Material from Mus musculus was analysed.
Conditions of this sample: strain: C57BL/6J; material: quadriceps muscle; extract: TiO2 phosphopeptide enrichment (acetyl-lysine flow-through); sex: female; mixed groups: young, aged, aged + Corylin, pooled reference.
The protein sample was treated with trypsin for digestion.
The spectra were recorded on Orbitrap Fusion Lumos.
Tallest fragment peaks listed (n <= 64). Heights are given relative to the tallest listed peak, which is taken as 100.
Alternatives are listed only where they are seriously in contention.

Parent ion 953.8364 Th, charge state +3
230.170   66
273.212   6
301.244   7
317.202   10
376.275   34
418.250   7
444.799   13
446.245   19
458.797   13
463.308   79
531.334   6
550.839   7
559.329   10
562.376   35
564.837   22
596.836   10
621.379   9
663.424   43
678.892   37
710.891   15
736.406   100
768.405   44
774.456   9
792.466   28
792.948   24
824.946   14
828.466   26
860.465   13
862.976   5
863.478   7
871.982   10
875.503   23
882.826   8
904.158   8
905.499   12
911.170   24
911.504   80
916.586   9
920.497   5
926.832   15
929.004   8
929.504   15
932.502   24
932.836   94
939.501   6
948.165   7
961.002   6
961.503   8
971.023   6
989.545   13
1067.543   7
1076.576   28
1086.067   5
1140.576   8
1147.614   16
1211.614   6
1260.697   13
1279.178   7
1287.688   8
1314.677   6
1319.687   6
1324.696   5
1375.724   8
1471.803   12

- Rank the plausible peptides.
  (tmt)-SELK(tmt)M(ox)EIDDLASNM(ox)ETVSK(tmt)
How sure: high

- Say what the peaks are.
    230.170 cleaved tag
  317.202 b1
  376.275 y1
  418.250 a2
  446.245 b2
  458.797 b4^2+
  463.308 y2
  531.334 a3
  559.329 b3
  562.376 y3
  596.836 b6^2+
  663.424 y4
  710.891 b8^2+
  768.405 b9^2+
  774.456 y5-H2O
  792.466 y5
  824.946 b10^2+
  860.465 b11^2+
  875.503 y6-CH4SO
  916.586 b4
  932.502 precursor-CH4SO^3+
  939.501 y6
  948.165 precursor-NH3^3+
  961.002 b13^2+
  961.503 b13^2+ M+1
  989.545 y7-CH4SO
  1076.576 y8-CH4SO
  1140.576 y8
  1147.614 y9-CH4SO
  1211.614 y9
  1260.697 y10-CH4SO
  1324.696 y10
  1375.724 y11-CH4SO
  1471.803 b9-CH4SO

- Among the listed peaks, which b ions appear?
  b1, b2, b3, b4, b6, b8, b9, b10, b11 and b13.